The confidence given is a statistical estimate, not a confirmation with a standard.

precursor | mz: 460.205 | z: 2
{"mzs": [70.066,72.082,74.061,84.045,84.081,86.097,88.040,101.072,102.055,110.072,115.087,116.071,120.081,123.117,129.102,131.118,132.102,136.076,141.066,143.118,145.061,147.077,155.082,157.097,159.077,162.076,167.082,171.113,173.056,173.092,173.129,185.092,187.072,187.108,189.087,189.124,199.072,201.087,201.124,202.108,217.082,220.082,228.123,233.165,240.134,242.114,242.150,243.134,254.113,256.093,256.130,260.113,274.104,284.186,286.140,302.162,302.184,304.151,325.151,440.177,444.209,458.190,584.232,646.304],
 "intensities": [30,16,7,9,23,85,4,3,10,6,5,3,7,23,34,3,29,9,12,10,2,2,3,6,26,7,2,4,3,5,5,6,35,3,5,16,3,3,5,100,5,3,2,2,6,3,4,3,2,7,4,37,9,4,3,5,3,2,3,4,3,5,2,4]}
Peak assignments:
  132.102 y1
  189.124 y2
  304.151 y3
  646.304 y7
  187.072 b2
  274.104 b3
  458.190 b5
  171.113 y2-H2O
  286.140 y3-H2O
  444.209 y5-H2O
  256.093 b3-H2O
  440.177 b5-H2O
  159.077 a2
  242.114 int PSG
  70.066 P immonium
  74.061 T immonium
  84.045 E-H2O immonium
  86.097 L/I immonium
  88.040 D immonium
  102.055 E immonium
ID: GESPSGTDGL 99%
Modified residues: none
Formula: C36H58N10O18
Theoretical neutral mass: 918.3931 Da
Intensity explained: 42%
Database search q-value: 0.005
Source protein: Agrin (AGRN, O00468)
Residues: 1478-1487
Species: Homo sapiens
Measured neutral mass: 918.395 Da

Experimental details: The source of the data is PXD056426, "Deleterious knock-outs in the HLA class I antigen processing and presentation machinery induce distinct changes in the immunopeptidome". Sample species: Homo sapiens. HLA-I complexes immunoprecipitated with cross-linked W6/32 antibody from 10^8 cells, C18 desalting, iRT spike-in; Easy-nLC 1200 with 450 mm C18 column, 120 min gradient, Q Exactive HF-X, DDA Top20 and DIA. Experimental condition: strain: HAP1; material: cultured cells; extract: HLA class I immunopeptides (W6/32 immunoprecipitation). Note that the peptides were measured with no protease digestion. Fragmentation was done with HCD.